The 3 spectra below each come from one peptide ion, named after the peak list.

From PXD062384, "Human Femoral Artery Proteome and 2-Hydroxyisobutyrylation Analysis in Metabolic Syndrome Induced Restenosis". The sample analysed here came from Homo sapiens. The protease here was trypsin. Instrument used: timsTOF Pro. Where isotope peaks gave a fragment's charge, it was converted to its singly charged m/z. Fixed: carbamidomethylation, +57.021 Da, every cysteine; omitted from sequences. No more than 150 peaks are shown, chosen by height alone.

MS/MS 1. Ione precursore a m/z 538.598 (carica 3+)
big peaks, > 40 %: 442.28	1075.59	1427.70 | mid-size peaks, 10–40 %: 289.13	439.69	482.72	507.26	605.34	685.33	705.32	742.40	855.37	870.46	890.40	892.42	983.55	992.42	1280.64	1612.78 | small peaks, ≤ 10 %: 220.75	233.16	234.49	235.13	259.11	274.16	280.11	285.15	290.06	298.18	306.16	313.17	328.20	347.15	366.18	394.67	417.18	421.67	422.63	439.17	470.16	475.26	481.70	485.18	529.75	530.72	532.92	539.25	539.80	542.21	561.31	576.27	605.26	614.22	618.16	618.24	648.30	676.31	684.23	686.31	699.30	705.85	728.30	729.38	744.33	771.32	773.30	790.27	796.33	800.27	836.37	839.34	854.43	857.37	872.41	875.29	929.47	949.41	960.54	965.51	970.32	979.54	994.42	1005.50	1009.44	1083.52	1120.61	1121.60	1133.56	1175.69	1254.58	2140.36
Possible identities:
1) WFCHIQHYPGIR (prob. 0.99)
Peak annotations:
442.28: y4
605.34: y5
742.40: y6
870.46: y7
983.55: y8
1120.61: y9
1280.64: y10
1427.70: y11
744.33: b5
1009.44: b7
328.20: y3-NH3
705.85: y11-NH3^2
855.37: b6-NH3
992.42: b7-NH3
306.16: a2
532.92: precursor-NH3^3
539.25: internal CHIQ

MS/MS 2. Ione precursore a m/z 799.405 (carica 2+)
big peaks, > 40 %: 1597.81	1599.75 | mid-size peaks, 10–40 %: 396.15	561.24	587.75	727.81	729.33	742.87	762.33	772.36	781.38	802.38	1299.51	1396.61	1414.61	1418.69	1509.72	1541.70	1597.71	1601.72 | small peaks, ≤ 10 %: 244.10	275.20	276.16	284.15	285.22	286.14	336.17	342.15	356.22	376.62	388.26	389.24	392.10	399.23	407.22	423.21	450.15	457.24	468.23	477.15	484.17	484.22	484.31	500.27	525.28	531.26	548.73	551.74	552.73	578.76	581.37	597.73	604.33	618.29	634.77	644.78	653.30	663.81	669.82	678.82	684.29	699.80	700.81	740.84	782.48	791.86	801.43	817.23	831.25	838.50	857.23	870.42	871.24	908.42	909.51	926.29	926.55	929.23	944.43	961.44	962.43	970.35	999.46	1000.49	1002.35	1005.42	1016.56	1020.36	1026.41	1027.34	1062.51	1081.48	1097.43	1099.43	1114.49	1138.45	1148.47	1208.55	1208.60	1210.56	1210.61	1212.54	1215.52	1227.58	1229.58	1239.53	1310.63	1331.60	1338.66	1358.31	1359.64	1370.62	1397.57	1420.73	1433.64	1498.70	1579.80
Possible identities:
1) LKELDEEHSQELK (prob. 0.90)
Peak annotations:
389.24: y3
604.33: y5
870.42: y7
999.46: y8
1114.49: y9
1227.58: y10
678.82: y11^2
742.87: y12^2
484.31: b4
669.82: b11^2
500.27: y4-NH3
1210.56: y10-NH3
1597.81: precursor

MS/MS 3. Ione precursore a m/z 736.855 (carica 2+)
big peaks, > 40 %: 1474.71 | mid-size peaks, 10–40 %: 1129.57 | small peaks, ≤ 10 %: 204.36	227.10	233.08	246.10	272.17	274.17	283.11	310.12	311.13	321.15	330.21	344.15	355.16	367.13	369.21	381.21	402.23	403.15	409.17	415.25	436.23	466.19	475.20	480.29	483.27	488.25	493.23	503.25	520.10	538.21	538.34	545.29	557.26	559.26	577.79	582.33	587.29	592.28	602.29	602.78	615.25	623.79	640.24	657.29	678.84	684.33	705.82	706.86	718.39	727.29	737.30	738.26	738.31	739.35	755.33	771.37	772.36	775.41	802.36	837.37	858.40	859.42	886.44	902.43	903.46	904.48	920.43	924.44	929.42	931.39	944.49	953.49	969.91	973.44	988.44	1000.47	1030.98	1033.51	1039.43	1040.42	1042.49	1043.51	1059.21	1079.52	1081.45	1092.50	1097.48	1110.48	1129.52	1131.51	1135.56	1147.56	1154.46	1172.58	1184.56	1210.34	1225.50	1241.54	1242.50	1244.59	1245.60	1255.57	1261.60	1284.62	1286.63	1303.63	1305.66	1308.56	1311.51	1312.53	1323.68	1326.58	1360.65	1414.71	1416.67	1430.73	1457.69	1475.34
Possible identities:
1) DLDPEQGHTVYAK (prob. 0.99)
Peak annotations:
381.21: y3
480.29: y4
718.39: y6
775.41: y7
903.46: y8
1129.57: y10
1244.59: y11
344.15: b3
755.33: b7
1092.50: b10
1255.57: b11
886.44: y8-NH3
1245.60: y11+i